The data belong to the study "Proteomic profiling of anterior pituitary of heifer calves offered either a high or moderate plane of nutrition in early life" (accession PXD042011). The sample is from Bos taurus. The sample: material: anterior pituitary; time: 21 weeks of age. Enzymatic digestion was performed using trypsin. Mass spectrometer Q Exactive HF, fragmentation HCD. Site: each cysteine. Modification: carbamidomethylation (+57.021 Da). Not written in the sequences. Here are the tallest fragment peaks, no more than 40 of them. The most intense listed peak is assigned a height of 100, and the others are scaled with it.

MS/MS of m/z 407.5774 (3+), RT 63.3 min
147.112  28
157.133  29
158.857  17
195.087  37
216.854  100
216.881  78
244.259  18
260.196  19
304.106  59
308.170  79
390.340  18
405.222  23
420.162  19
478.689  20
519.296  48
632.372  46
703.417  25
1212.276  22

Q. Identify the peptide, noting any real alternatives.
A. {"GHIPLALCVLK": "very strong"}

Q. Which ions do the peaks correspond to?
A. 147.112 (y1), 195.087 (b2), 260.196 (y2), 308.170 (b3), 405.222 (b4), 519.296 (y4), 632.372 (y5), 703.417 (y6)

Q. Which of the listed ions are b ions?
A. b2, b3 and b4.

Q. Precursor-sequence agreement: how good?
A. The deviation from the calculated m/z of 407.5776 is -0.6 ppm.

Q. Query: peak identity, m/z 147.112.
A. m/z 147.112: y1, the last residue (K), charge 1+.